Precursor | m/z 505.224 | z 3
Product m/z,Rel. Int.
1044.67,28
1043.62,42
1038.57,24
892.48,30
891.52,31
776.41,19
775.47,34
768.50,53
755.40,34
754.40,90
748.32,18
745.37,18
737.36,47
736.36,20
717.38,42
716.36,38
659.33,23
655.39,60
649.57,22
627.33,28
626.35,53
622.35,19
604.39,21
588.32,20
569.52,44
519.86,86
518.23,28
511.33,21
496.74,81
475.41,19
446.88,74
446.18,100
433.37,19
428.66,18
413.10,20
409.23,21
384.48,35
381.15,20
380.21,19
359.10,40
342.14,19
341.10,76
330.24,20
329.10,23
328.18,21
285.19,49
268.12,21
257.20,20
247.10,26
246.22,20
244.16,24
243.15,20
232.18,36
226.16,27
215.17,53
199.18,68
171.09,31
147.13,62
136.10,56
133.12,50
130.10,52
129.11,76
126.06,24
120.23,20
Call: ESC(+57.02)VFHQGC(+57.02)YVK
Estimated confidence: very high, 99%
Molecular formula: C65H96N18O20S2; Theoretical neutral mass: 1512.6490 Da; Bonds covered: 9 of 11; Observed mass: 1512.650 Da
Peak assignments: {"120.23": "immonium F", "129.11": "y1-H2O", "136.10": "immonium Y", "147.13": "y1", "246.22": "y2", "285.19": "y4++", "381.15": "b6++", "409.23": "y3", "433.37": "y10+++", "446.18": "y7++", "519.86": "y8++", "569.52": "y9++ or y4", "626.35": "y5", "627.33": "y5 isotope", "649.57": "y10++", "754.40": "y6", "755.40": "y6 isotope", "891.52": "y7", "1038.57": "y8"}

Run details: Taxonomy: Homo sapiens. Recorded for this sample: strain: HEK293 Flp-In T-REx; material: cells; extract: streptavidin pulldown (BioID). The instrument in this experiment was Orbitrap Fusion. Low-resolution MS/MS; allow 0.5 m/z on fragment masses.